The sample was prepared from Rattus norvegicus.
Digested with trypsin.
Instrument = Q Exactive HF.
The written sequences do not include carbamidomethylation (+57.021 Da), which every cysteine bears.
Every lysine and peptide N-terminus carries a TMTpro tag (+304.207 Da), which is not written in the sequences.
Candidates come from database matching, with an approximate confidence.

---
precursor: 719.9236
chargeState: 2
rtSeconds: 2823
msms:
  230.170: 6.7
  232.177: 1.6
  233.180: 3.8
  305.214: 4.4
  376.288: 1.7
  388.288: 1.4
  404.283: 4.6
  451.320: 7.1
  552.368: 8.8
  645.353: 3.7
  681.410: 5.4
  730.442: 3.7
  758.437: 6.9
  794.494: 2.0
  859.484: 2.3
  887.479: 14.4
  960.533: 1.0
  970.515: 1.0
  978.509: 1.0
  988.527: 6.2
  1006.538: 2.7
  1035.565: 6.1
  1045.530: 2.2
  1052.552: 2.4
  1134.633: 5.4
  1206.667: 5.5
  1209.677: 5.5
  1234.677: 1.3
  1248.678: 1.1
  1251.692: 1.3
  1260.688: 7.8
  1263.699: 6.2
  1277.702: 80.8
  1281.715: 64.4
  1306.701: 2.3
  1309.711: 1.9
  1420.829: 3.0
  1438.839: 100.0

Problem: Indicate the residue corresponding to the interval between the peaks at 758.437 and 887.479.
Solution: A difference of 129.042 is observed; it matches glutamate (E), residue mass 129.043.

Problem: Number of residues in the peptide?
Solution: 7 residues.

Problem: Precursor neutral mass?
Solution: Mass (neutral) 1437.833 Da, computed as (m/z − 1.00728) × 2.

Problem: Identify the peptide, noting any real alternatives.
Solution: VQEPETK [0.85]; else another sequence or form [0.15]

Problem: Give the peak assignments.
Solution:
305.21 whole tag
376.29 a1
404.28 b1
451.32 y1
552.37 y2
681.41 y3
730.44 a4
758.44 b4
859.48 a5
887.48 b5
960.53 a6
970.52 b6-H2O
988.53 b6
1035.57 y6
1438.84 precursor

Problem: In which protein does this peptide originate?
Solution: EH domain binding protein 1-like 1 (Ehbp1l1, A0A8I5ZY32), residues 1097 to 1103.

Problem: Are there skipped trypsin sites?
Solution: It has none.